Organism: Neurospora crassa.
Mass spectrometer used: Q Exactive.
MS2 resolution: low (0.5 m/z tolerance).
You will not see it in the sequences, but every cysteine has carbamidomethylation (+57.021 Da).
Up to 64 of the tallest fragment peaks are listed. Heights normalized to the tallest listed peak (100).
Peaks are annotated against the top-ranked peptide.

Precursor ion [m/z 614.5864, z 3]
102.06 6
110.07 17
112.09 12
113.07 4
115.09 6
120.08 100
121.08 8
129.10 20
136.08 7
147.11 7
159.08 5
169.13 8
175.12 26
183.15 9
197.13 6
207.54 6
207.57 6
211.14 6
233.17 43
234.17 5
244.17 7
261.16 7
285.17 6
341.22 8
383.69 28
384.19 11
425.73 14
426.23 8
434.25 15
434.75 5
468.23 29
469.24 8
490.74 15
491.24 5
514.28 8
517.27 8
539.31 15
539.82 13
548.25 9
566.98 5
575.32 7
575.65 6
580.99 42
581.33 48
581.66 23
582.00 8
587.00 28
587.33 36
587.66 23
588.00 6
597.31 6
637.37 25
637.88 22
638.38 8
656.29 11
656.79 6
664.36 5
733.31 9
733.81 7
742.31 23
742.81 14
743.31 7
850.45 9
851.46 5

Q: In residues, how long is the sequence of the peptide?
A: 15 residues long.

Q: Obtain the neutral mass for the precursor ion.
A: 1840.737 Da, where the mass equals 3 times (m/z − 1.00728).

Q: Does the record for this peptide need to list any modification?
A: Yes, the peptide bears phosphorylation on S14.

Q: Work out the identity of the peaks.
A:
175.12	y1
539.82	y8^2
597.31	y9^2
261.16	b2
244.17	y2-H3PO4
514.28	y4-H3PO4
383.69	y6-H3PO4^2
548.25	y9-H3PO4^2
656.29	y11-H3PO4^2
233.17	a2
110.07	Imm-H
120.08	Imm-F

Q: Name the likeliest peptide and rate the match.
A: FLGDTDDVDHDNRS[+79.9663]R (99%)

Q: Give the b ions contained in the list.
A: b2.

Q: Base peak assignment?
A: Assignment for m/z 120.08: Imm-F, i.e. the immonium ion of phenylalanine.

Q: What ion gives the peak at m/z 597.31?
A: The ion y9^2 gives the peak at m/z 597.31; it corresponds to the last 9 residues (DVDHDNRSR), charge 2+.